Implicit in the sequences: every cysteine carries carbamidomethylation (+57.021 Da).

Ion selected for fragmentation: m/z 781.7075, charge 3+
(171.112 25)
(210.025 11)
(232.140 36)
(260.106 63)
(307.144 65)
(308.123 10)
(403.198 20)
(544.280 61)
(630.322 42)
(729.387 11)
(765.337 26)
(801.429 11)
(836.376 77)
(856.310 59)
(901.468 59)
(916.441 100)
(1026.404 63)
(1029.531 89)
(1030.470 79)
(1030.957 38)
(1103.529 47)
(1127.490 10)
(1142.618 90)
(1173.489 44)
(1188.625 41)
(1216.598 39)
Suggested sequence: AVIPDRCYAGIYQATIEDCK, probability 90%
Backbone bonds with an ion: 7 of 19
Species: Pseudomonas putida
Annotation: 307.14 y_2; 765.34 y_6; 836.38 y_7; 1127.49 y_9; 1030.47 y_17(2+); 171.11 b_2; 1103.53 b_10; 1216.60 b_11

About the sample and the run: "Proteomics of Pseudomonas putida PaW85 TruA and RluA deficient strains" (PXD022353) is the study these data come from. This sample is of Pseudomonas putida KT2440 origin. Conditions of this sample: strain: PaW85 (KT2440 isogenic); material: whole cells; genotype: truA deletion; medium: M9 glucose + casamino acids; time: mid-log phase. The protease here was trypsin. Instrument | LTQ Orbitrap XL.